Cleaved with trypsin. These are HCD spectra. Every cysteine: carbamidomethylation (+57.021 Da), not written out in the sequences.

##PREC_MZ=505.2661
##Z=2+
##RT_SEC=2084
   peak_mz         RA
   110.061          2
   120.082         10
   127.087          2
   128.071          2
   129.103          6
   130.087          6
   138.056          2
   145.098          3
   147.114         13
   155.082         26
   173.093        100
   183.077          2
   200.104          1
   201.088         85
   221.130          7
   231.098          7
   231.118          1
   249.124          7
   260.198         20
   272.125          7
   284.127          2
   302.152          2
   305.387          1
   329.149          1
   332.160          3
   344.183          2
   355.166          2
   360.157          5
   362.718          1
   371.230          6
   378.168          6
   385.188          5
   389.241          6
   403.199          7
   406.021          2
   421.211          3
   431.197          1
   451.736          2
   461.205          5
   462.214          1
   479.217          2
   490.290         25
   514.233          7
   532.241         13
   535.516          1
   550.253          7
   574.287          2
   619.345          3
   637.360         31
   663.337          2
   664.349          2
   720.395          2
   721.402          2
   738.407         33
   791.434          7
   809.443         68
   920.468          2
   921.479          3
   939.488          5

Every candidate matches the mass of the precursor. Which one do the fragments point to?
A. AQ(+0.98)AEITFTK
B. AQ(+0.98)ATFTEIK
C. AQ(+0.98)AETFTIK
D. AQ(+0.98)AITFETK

B

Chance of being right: 99%
Annotation: y1 at 147.114; y2 at 260.198; y3 at 389.241; y4 at 490.290; y5 at 637.360; y6 at 738.407; y7 at 809.443; b2 at 201.088; b3 at 272.125; y1-H2O at 129.103; y1-NH3 at 130.087; y3-H2O at 371.230; y5-H2O at 619.345; y6-H2O at 720.395; y7-H2O at 791.434; y8-H2O at 920.468; b2-H2O at 183.077; b4-H2O at 355.166; a2 at 173.093; int. TF-CO at 221.130; int. TE at 231.098; int. TF at 249.124; int. TEI at 344.183; int. FTE-H2O at 360.157; int. FTE at 378.168; int. ATFT at 421.211; int. TFTE at 479.217; imm. F at 120.082